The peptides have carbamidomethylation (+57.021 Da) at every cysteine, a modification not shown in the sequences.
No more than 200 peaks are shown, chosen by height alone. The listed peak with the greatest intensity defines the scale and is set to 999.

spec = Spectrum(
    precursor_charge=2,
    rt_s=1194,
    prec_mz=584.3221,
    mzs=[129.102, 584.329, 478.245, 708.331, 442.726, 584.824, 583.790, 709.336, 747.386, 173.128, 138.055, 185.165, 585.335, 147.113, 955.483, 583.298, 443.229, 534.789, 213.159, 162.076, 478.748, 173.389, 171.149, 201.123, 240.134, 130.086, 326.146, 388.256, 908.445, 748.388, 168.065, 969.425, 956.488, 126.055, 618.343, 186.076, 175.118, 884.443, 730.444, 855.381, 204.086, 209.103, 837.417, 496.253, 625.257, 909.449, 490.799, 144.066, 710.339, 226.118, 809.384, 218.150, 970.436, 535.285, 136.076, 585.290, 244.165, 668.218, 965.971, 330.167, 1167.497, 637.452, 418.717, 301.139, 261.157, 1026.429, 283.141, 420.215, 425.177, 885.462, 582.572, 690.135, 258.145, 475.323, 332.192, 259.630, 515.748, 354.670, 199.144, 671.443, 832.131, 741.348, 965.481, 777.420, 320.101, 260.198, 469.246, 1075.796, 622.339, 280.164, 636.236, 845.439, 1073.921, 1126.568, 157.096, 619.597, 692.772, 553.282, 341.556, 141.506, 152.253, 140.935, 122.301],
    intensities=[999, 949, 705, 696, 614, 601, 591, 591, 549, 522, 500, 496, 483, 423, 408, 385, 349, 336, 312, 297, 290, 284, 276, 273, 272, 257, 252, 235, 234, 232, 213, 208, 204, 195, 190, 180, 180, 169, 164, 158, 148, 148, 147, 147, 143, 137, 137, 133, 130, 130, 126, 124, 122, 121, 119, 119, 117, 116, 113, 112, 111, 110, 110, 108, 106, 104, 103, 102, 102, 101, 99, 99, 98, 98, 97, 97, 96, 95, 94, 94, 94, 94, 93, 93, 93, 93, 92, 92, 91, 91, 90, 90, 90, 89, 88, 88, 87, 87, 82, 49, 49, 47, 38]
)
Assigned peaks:
m/z 147.11: y1 +K
m/z 260.20: y2 +L
m/z 388.26: y4 +GA
m/z 618.34: y6 +TE
m/z 747.39: y7 +E
m/z 884.44: y8 +H
m/z 442.73: y8++
m/z 955.48: y9 +A
m/z 478.25: y9++
m/z 534.79: y10++ +L
m/z 213.16: b2 +VL
m/z 837.42: b8
m/z 908.45: b9 +A
m/z 129.10: y1-H2O
m/z 130.09: y1-NH3
m/z 469.25: y9-H2O++
m/z 185.17: a2
m/z 443.23: y8++ isotope
m/z 478.75: y9++ isotope
m/z 748.39: y7 isotope
m/z 909.45: b9 isotope
m/z 956.49: y9 isotope
Best hit: VLAHETEGALK
P(correct): 0.99
Competing matches: -
Mods: none
Chemical formula: C51H86N14O17
Monoisotopic mass: 1166.6295 Da
Explained intensity: 34%
Neutral mass: 1166.630 Da

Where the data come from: The sample: organism: human gut microbiota; material: fecal microbes (stool). Cleaved with trypsin. Setup: Orbitrap Fusion, HCD.